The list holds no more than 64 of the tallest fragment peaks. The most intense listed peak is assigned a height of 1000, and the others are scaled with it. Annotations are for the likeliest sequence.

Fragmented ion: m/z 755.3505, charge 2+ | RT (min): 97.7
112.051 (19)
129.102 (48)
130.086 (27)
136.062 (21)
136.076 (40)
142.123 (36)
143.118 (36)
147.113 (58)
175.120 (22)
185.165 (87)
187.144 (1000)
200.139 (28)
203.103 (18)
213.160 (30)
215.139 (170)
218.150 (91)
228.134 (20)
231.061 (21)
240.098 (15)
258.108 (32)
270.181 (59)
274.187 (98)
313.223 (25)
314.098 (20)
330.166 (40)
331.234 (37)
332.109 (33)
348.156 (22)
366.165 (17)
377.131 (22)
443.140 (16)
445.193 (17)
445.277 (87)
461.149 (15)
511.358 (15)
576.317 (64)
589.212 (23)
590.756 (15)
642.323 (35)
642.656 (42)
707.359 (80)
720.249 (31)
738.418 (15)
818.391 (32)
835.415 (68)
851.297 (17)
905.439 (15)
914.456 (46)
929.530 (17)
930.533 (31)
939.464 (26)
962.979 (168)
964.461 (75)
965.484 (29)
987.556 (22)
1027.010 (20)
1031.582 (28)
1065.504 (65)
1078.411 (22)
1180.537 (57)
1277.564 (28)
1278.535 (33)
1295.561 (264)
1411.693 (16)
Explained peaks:
ion	m/z
y1 +K	147.11
y2 +A	218.15
y3 +I	331.23
y4 +N	445.28
y5 +M	576.32
y6 +M	707.36
y7 +Q	835.42
y8 +E	964.46
y9 +T	1065.50
y10 +D	1180.54
y11 +D	1295.56
b2 +TI	215.14
b3 +D	330.17
b4 +D	445.19
y1-18	129.10
y1-17	130.09
y2-18	200.14
y3-18	313.22
y7-17	818.39
y11-17	1278.54
a2	187.14
int(NI)	228.13
int(DD)	231.06
int(EQ-18)	240.10
int(EQ)	258.11
int(DDT-18)	314.10
int(DDT)	332.11
int(MMN)	377.13
int(DDTE)	461.15
First choice: TIDDTEQMMNIAK, 50% or TLDDTEQMMNIAK, 50%
Neutral mass: 1508.686 Da

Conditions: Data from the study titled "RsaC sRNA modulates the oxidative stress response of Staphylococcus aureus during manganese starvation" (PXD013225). The biological source of the sample is Staphylococcus aureus. The sample: material: cytoplasmic proteins; method: label-free nanoLC-MS/MS. Protease for the digest: trypsin.